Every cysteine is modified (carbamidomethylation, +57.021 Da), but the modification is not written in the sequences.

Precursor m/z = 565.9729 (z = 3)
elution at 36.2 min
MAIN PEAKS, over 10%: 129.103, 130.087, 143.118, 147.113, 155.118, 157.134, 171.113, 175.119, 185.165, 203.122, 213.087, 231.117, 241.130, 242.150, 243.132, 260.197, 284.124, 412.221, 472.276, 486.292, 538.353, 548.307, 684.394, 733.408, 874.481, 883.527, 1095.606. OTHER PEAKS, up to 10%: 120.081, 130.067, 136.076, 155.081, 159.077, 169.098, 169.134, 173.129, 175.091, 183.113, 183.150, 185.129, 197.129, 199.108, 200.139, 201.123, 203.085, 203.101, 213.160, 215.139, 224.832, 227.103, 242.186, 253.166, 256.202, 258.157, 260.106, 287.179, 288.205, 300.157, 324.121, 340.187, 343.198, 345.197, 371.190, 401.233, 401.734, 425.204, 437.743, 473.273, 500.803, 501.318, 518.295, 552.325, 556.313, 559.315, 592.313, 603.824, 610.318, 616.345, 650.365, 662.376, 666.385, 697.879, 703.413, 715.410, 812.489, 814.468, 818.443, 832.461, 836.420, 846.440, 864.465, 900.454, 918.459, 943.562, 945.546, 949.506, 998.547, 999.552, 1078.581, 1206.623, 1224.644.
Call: VMAGLEPDAKPTPELK, 99%
Modifications: none
Formula: C75H126N18O24S
Monoisotopic mass: 1694.8913 Da
Source protein: Lysine--tRNA ligase (lysS, A0ABY6I9K9)
Position in protein: 521-536
Observed mass: 1694.897 Da
Peak assignments: 147.113 -> y(1), 260.197 -> y(2), 486.292 -> y(4), 684.394 -> y(6), 812.489 -> y(7), 883.527 -> y(8), 998.547 -> y(9), 1095.606 -> y(10), 548.307 -> y(10)^2, 1224.644 -> y(11), 697.879 -> y(13)^2, 231.117 -> b(2), 129.103 -> y(1)-H2O, 130.087 -> y(1)-NH3, 242.186 -> y(2)-H2O, 666.385 -> y(6)-H2O, 1078.581 -> y(10)-NH3, 603.824 -> y(11)-H2O^2, 203.122 -> a(2), 242.150 -> internal AGL, 260.106 -> internal MAG, 284.124 -> internal PDA, 300.157 -> internal GLE, 340.187 -> internal LEP, 412.221 -> internal PDAK, 425.204 -> internal PTPE, 610.318 -> internal PDAKPT, 999.552 -> y(9) iso1

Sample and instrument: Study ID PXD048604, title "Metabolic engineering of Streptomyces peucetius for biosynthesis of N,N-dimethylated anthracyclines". This sample is of Streptomyces peucetius subsp. caesius origin. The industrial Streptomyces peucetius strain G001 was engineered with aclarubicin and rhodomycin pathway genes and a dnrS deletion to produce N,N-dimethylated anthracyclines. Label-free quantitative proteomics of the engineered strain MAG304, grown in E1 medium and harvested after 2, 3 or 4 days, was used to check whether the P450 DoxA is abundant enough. Digestion enzyme: trypsin. Precursors were fragmented using HCD; instrument: Q Exactive HF.